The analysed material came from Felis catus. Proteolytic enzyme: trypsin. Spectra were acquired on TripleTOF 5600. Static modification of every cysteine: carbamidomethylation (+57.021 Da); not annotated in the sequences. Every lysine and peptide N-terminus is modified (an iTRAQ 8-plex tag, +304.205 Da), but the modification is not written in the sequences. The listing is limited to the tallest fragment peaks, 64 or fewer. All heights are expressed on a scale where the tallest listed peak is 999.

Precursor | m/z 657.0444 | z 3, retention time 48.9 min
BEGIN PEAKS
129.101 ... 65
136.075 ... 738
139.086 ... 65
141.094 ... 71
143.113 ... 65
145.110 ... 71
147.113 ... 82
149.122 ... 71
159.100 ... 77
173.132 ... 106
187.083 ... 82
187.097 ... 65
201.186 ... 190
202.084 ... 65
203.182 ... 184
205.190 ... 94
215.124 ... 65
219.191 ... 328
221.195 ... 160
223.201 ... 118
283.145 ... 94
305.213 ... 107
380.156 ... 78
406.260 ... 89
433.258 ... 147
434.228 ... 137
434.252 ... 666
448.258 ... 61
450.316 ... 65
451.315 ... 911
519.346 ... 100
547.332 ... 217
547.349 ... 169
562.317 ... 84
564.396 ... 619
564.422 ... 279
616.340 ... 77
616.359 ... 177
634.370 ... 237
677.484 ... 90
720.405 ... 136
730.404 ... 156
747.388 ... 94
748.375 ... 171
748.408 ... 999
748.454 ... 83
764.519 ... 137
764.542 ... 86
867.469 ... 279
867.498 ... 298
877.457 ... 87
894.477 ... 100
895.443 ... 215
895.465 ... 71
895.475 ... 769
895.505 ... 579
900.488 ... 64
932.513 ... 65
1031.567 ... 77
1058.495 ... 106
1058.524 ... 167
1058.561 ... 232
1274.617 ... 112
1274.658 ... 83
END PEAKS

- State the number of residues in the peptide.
  11 amino acid residues.

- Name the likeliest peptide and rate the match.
  1) ELSNFYFSIIK - firm, 99%

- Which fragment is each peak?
  Y immonium at 136.075 | cleaved tag at 305.213 | a1 at 406.260 | b1 at 434.252 | y1 at 451.315 | a2 at 519.346 | b2 at 547.332 | y2 at 564.396 | b3-H2O at 616.359 | b3 at 634.370 | y3 at 677.484 | b4-H2O at 730.404 | b4 at 748.408 | y4 at 764.519 | b5-H2O at 877.457 | b5 at 895.475 | b6 at 1058.561 | b8-H2O at 1274.617